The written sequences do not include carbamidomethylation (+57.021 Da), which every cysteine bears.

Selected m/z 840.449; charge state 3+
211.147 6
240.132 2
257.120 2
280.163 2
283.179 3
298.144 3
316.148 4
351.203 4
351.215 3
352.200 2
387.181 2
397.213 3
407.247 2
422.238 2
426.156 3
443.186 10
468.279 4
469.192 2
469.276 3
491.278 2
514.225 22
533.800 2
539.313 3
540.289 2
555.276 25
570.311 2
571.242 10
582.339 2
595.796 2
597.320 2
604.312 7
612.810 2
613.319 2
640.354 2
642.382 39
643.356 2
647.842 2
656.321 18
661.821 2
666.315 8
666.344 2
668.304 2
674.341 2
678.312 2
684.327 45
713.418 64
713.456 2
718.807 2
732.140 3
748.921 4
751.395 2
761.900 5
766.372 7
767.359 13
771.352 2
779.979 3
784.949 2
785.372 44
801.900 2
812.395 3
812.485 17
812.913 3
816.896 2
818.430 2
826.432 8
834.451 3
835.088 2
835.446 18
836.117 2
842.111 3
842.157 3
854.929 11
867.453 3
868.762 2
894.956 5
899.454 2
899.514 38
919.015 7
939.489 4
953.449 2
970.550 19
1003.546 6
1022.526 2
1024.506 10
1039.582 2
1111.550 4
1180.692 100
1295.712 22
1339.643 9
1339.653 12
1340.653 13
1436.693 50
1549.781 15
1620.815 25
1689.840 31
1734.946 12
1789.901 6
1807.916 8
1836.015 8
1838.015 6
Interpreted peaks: 642.382 (y6); 713.418 (y7 +A); 812.485 (y8 +V); 899.514 (y9 +S); 970.550 (y10 +A); 1180.692 (y12 +PL); 1295.712 (y13 +D); 1734.946 (y18); 1836.015 (y19 +T); 1003.546 (y21++ +GL); 257.120 (b3 +AGQ); 443.186 (b5 +DA); 514.225 (b6 +A); 571.242 (b7 +G); 684.327 (b8 +L); 785.372 (b9 +T); 1024.506 (b12 +PAA); 1111.550 (b13 +S); 1339.653 (b15 +LD); 1436.693 (b16 +P); 1549.781 (b17 +L); 1620.815 (b18 +A); 582.339 (y12-NH3++); 426.156 (b5-NH3); 666.315 (b8-H2O); 767.359 (b9-H2O); 1689.840 (b19-H2O); 1789.901 (b20-NH3); 834.451 (p-H2O+++); 240.132 (internal PAA); 316.148 (internal SLD); 468.279 (internal PLASV); 539.313 (internal PLASVA); 555.276 (internal PAASLD); 1340.653 (b15 13C)
Call: AGQDAAGLTPAASLDPLASVAPDLVAK
Posterior probability: 0.99
PTMs: none; Share of listed intensity explained: 75%; Backbone bonds with an ion: 16 of 26; Source protein: Uncharacterized protein (Amuc_0513, B2UNY1); Position in protein: 32-58; Protein's organism: Akkermansia muciniphila; Neutral mass: 2518.325 Da; Order not shown by the fragments: A1-Q3, D4-A5, P10-A12, P22-K27

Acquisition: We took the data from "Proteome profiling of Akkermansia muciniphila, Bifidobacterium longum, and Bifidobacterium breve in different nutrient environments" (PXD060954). The analysed material came from Akkermansia muciniphila ATCC BAA-835. Sample details: strain: ATCC BAA-835; treatment: monoculture; medium: BHI base medium; material: cell pellet; time: 24 h. The peptides come from proteins digested with trypsin. Instrument for these spectra: timsTOF Pro.